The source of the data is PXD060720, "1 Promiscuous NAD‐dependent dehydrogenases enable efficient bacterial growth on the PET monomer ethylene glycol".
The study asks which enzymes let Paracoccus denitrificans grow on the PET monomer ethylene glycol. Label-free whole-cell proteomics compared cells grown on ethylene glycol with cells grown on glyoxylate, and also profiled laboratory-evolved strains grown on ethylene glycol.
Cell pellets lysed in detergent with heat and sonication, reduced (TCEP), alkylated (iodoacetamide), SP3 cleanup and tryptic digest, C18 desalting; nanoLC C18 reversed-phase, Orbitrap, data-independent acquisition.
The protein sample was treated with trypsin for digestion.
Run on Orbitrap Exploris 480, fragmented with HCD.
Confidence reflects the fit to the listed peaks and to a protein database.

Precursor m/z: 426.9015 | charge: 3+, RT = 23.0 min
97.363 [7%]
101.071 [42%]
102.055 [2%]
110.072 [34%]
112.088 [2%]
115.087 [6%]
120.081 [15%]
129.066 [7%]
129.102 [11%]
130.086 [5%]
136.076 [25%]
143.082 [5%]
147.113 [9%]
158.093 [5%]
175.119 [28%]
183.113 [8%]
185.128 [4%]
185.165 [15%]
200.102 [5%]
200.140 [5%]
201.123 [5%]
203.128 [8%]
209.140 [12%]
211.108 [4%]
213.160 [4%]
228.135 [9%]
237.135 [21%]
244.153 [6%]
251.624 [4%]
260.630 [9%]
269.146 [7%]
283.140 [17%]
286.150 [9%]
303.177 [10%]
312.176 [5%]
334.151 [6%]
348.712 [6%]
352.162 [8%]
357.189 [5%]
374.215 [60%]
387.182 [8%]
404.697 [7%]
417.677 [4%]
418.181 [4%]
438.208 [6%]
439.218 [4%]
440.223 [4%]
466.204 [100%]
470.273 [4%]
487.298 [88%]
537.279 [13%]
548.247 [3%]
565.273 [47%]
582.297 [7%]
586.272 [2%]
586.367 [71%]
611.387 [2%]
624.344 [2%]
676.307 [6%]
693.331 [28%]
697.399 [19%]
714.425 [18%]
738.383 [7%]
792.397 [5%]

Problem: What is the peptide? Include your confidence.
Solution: HVDNVQVIAQR, confident, 99%

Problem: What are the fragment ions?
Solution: 101.071 is Imm-Q | 110.072 is Imm-H | 112.088 is Imm-R-NH3 | 158.093 is y1-NH3 | 175.119 is y1 | 185.128 is int IA | 185.165 is int VI-CO | 200.102 is int AQ | 200.140 is int VQ-CO | 209.140 is a2 | 213.160 is int VI | 228.135 is int VQ | 237.135 is b2 | 244.153 is y4 2+ | 283.140 is b5 2+ | 286.150 is y2-NH3 | 303.177 is y2 | 334.151 is b3-H2O | 352.162 is b3 | 357.189 is y3-NH3 | 374.215 is y3 | 438.208 is a4 | 466.204 is b4 | 470.273 is y4-NH3 | 487.298 is y4 | 537.279 is a5 | 548.247 is b5-NH3 | 565.273 is b5 | 586.367 is y5 | 676.307 is b6-NH3 | 693.331 is b6 | 697.399 is y6-NH3 | 714.425 is y6 | 792.397 is b7

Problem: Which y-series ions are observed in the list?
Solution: y1, y2, y3, y4, y5 and y6.